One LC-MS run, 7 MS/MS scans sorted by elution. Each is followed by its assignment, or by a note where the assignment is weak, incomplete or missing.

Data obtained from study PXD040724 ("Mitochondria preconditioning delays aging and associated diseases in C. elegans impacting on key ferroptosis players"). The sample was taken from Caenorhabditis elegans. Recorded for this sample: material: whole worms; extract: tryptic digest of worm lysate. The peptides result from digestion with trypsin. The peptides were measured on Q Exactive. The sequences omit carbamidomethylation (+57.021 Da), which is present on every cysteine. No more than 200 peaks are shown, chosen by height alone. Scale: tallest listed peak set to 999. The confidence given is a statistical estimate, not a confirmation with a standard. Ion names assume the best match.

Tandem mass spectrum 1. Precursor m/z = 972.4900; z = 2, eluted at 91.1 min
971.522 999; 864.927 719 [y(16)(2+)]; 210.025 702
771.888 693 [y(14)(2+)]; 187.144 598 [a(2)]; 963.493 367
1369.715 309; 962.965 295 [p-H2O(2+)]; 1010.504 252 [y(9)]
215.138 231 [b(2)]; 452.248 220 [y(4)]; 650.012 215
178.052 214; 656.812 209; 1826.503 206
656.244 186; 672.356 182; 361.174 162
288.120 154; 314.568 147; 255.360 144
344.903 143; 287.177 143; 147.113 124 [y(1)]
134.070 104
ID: TIADAEGFKNETTLTGFK at M+1, high
Bond coverage: 5 of 17 | Observed mass: 1942.965 Da (M+1 peak) | Stretches of unproven order: T1-I2, A3-D4, A5-K9, N10-L14, T15-F17

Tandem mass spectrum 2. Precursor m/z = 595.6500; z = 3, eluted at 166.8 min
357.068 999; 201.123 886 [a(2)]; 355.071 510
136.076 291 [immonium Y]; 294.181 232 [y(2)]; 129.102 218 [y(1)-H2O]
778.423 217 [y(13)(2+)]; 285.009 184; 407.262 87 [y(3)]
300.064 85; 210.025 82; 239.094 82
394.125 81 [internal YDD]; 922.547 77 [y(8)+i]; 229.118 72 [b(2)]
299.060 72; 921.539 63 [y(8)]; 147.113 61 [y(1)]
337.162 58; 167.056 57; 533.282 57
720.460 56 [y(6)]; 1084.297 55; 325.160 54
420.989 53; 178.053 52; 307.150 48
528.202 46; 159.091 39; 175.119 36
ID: DLYDDLKNSSLIIFK at M+1, high
Bond coverage: 6 of 14 | Observed mass: 1783.928 Da (M+1 peak) | Stretches of unproven order: D1-L2, Y3-K7, N8-S9, S10-I12

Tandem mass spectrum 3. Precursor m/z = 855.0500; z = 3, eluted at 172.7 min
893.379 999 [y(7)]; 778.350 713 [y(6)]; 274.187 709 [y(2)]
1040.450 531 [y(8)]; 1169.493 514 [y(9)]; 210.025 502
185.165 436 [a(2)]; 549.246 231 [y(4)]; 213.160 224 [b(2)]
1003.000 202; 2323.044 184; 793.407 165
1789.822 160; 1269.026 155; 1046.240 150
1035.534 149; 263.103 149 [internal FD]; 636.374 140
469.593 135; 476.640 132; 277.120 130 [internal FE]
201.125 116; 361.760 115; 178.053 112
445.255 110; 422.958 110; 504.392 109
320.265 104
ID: VLFGTYIYCFEEFDTQCDVR at M+1, high
Bond coverage: 7 of 19 | Observed mass: 2562.128 Da (M+1 peak) | Stretches of unproven order: V1-L2, F3-E11, T15-Q16, C17-D18, V19-R20

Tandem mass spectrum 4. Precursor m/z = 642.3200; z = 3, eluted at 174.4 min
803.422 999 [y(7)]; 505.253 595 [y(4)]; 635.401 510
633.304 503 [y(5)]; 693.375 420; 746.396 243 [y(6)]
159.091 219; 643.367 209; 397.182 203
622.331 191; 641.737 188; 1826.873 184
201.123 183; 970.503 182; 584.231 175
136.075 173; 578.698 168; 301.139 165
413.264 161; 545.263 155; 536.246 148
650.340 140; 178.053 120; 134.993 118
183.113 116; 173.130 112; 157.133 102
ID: MADM[Oxidation]LTEISLGLQGCLR at M+1, low; alternatively M[Oxidation]ADMLTEISLGLQGCLR at M+1, very low
These differ only in where the modification sits.
Observed mass: 1923.938 Da (M+1 peak)

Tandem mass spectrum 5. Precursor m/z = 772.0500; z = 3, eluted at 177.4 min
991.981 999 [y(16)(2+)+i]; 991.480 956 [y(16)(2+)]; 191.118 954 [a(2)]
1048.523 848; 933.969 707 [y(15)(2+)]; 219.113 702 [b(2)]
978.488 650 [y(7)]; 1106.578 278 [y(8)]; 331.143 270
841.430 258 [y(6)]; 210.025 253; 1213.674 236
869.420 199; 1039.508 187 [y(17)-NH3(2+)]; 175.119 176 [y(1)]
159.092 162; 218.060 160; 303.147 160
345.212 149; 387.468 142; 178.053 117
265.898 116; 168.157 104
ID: AFLDGNFEEALKHFFVCIR at M+1, high
Bond coverage: 7 of 18 | Observed mass: 2313.128 Da (M+1 peak) | Stretches of unproven order: A1-F2, G5-L11, F14-I18

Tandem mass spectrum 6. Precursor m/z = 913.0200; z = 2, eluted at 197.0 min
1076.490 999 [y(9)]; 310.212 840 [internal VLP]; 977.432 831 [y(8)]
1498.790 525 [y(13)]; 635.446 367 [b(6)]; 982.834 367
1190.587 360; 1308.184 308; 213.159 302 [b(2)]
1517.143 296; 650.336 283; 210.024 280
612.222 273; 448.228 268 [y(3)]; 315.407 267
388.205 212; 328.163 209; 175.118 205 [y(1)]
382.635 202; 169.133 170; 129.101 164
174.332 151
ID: LVLPVLIVAIDDDSWR at M+1, high
Bond coverage: 7 of 15 | Observed mass: 1824.025 Da (M+1 peak) | Stretches of unproven order: L1-V2, P4-L6, A9-D13, S14-W15

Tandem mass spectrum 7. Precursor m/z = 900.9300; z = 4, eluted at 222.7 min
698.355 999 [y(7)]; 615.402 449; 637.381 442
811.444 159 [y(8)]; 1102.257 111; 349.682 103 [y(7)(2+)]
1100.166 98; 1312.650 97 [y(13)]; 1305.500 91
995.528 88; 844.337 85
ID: CDIASSADTFDFFGGIATAVLQGDSLELPGGPSQR at M+1, low
Observed mass: 3599.691 Da (M+1 peak)